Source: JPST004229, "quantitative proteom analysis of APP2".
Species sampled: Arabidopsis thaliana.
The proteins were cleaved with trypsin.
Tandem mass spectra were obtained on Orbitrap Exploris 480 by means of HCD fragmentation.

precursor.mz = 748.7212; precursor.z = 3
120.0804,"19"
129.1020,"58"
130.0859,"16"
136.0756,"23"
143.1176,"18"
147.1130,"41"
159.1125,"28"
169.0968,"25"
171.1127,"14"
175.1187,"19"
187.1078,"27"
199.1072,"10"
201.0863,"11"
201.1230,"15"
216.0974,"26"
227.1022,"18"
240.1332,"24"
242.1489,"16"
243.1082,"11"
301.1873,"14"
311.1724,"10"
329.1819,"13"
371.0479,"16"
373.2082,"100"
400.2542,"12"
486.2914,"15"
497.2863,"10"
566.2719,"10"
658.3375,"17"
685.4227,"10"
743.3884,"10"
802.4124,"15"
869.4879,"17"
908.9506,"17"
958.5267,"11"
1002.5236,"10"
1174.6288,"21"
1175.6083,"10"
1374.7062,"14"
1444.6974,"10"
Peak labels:
- y1, 147.1130
- y3, 373.2082
- y4, 486.2914
- y8, 958.5267
- y10, 1174.6288
- y12, 1374.7062
- y16++, 908.9506
- b2, 187.1078
- y1-H2O, 129.1020
- y1-NH3, 130.0859
- y7-H2O, 869.4879
- y13-NH3++, 743.3884
- b2-H2O, 169.0968
- b3-H2O, 240.1332
- a2, 159.1125
- int GL-CO, 143.1176
- int GL, 171.1127
- int PE-CO, 199.1072
- int AE, 201.0863
- int SL, 201.1230
- int QS, 216.0974
- int PE, 227.1022
- int AGL, 242.1489
- int NQ, 243.1082
- int QSL-H2O, 311.1724
- int QSL, 329.1819
Proposed sequence: VSAGLAENQSLSEAWSKIPEK
Confidence in the match: 90%
Elemental formula: C98H158N26O34
Calculated mass: 2243.1434 Da
Mass error: -0.7 ppm
Bond coverage: 8 of 20
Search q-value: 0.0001
Measured neutral mass: 2243.142 Da
Stretches of unproven order: V1-S2, A3-L5, A6-Q9, S10-L11, S12-E13, A14-K17, P19-E20